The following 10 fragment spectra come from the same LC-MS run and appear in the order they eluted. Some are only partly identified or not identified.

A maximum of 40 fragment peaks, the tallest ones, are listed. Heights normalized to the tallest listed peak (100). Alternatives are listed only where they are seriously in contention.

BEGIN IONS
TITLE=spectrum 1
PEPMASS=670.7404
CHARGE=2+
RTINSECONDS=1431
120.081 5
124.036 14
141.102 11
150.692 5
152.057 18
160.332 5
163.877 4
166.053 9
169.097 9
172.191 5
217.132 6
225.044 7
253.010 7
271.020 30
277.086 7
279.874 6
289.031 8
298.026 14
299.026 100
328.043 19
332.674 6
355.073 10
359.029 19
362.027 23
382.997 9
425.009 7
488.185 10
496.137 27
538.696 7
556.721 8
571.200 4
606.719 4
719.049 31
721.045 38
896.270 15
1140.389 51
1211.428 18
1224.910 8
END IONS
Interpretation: unidentified

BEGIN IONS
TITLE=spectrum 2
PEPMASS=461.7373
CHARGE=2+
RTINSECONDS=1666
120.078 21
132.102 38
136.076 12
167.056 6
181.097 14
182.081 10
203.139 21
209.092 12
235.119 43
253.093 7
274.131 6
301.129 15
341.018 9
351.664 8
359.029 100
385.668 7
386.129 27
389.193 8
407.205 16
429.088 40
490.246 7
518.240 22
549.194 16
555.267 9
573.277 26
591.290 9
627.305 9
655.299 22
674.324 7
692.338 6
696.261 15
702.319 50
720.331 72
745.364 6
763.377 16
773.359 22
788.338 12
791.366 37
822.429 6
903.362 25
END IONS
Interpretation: HPTAPSEAL, probability 95%
Peak identities: 132.102 is y1, 203.139 is y2, 235.119 is b2, 351.664 is b7-H2O++, 389.193 is b4-H2O, 407.205 is b4, 573.277 is b6-H2O, 591.290 is b6, 692.338 is a7, 702.319 is b7-H2O, 720.331 is b7, 763.377 is a8, 773.359 is b8-H2O, 791.366 is b8

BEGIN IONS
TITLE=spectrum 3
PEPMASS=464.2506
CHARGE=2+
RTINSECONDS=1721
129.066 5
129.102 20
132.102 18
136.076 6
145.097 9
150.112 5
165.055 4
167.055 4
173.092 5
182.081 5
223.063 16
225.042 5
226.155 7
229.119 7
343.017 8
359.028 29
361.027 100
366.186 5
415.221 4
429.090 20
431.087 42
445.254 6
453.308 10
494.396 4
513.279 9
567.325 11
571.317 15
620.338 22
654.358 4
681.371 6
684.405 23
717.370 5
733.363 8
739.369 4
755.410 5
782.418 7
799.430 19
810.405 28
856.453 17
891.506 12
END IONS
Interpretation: AGDIRPAEV, probability 99%
Peak identities: 129.066 is b2, 229.119 is y2-H2O, 415.221 is y4, 513.279 is b5, 571.317 is y5, 681.371 is b7, 684.405 is y6, 782.418 is a8, 799.430 is y7, 810.405 is b8, 856.453 is y8

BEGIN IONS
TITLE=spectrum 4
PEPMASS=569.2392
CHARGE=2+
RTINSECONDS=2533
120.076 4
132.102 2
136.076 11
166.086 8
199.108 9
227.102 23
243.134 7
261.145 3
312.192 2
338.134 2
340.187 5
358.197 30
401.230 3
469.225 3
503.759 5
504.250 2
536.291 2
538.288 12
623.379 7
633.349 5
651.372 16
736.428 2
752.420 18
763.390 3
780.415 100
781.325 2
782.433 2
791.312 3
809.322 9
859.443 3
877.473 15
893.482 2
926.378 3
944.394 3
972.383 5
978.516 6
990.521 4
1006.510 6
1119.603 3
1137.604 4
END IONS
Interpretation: unknown
Some peaks fit a peptide that may have been co-isolated: FPRHIEPEL (2+), giving 132.102 is y1, 261.145 is y2, 358.197 is y3, 401.230 is b3, 538.288 is b4, 651.372 is b5, 780.415 is b6, 877.473 is b7, 893.482 is y7, 1006.510 is b8

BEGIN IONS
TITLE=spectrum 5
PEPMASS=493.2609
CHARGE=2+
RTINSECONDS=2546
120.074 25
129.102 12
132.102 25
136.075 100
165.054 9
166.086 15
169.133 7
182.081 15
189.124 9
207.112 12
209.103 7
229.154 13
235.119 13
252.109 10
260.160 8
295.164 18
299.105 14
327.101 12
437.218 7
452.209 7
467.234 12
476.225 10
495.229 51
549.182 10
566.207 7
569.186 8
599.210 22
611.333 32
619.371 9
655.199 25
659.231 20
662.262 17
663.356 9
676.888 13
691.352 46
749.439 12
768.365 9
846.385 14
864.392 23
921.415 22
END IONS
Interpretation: HNSGVPVYL, probability 80%; or none of these, probability 20%
Peak identities: 132.102 is y1, 136.075 is imm(Y), 252.109 is b2, 295.164 is y2, 467.234 is a5, 495.229 is b5, 663.356 is a7, 691.352 is b7

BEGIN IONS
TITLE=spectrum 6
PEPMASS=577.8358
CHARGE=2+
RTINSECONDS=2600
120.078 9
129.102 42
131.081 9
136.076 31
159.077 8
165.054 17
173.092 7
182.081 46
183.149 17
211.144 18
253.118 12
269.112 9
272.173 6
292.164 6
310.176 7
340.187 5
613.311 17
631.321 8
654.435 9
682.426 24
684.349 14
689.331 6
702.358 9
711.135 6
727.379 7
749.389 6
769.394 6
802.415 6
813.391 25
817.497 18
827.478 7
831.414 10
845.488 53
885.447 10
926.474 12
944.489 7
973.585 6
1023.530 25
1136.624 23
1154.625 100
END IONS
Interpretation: EALRLVYKY, probability 85%; or none of these, probability 15%
Peak identities: 136.076 is imm(Y), 173.092 is a2, 182.081 is y1, 292.164 is y2-H2O, 310.176 is y2, 682.426 is b6, 817.497 is a7, 827.478 is b7-H2O, 845.488 is b7, 973.585 is b8

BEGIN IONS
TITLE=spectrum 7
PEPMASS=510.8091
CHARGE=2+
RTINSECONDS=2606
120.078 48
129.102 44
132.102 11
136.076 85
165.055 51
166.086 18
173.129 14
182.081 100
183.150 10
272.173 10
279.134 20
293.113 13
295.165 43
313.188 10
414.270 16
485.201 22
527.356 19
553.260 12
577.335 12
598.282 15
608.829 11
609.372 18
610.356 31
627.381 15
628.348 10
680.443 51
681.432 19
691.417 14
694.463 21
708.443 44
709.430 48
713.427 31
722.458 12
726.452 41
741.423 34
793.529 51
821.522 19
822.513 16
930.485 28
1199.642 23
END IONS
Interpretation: QALKSVVLY, probability 70%; or KLNAISVLY, probability 25%
The evidence is split between these peptides.
Peak identities for the first candidate: 136.076 is imm(Y), 182.081 is y1, 295.165 is y2, 313.188 is b3, 414.270 is internal KSVV, 609.372 is b6-H2O, 610.356 is b6-NH3, 627.381 is b6, 708.443 is y6, 709.430 is b7-NH3, 726.452 is b7, 821.522 is y7, 822.513 is b8-NH3

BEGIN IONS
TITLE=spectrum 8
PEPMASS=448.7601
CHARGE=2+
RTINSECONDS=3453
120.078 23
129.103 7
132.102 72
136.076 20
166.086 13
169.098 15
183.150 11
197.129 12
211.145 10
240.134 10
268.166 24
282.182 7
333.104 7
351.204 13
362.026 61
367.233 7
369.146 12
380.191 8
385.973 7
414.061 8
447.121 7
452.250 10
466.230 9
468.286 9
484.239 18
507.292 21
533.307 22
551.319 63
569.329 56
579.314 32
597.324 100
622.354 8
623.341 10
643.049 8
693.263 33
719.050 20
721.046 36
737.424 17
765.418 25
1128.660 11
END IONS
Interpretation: LPLGSEPAL, probability 80%; or none of these, probability 20%
Peak identities: 132.102 is y1, 183.150 is a2, 211.145 is b2, 268.166 is internal PLG, 282.182 is y3-H2O, 468.286 is b5, 484.239 is internal PLGSE, 569.329 is a6, 579.314 is b6-H2O, 597.324 is b6, 737.424 is a8, 765.418 is b8

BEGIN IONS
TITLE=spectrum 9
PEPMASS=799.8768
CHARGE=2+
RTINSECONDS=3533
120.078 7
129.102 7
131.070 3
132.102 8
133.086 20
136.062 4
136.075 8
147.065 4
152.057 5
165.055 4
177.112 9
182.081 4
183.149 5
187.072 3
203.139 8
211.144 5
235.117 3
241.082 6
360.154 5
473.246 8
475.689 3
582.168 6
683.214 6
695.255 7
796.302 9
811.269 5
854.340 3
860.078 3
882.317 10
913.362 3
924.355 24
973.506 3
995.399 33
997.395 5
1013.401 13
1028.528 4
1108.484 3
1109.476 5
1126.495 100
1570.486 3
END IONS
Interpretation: not identified

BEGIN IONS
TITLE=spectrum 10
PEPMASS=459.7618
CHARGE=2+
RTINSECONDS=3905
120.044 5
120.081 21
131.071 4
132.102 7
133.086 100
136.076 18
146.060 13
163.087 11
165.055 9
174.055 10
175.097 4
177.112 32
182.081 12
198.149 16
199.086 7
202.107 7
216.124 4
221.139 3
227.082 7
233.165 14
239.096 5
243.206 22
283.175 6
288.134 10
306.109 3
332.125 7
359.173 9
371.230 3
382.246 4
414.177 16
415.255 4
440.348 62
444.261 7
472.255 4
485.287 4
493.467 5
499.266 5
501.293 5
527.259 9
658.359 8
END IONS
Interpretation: none found

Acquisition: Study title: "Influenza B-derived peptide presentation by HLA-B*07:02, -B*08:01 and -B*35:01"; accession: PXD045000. The sample was taken from Homo sapiens. Sample conditions: strain: C1R.B*35:01; material: B-lymphoblastoid cells; genotype: transfected with HLA-B*35:01; treatment: uninfected; extract: HLA class I peptides immunopurified with W6/32 antibody; fraction: pool 9. Enzyme: none (no digestion step). Tandem mass spectra were obtained on Q Exactive.